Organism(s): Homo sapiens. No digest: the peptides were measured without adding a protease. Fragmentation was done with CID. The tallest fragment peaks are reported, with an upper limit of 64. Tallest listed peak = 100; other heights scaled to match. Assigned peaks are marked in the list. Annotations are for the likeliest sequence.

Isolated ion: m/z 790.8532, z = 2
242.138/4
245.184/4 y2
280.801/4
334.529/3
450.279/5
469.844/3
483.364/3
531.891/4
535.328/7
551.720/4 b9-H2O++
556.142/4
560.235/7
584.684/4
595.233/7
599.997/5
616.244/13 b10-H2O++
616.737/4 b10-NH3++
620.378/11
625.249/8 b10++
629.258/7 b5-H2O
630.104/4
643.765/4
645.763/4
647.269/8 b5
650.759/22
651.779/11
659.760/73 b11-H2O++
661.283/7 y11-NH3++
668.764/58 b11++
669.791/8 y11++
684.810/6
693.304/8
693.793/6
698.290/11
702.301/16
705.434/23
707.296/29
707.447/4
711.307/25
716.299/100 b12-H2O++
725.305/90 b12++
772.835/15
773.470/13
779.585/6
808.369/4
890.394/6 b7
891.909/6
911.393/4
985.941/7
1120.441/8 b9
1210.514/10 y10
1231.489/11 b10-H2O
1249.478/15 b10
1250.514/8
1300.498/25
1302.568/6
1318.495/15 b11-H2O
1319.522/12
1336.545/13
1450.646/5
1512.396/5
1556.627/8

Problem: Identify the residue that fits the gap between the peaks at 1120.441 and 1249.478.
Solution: A gap of 129.037 fits glutamate (E), residue mass 129.043.

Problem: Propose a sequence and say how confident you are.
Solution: ELQEM[Oxidation]DKDDESLI [99%]

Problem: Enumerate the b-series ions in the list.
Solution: b5, b7, b9, b10, b11 and b12.

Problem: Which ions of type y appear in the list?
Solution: y2, y10 and y11.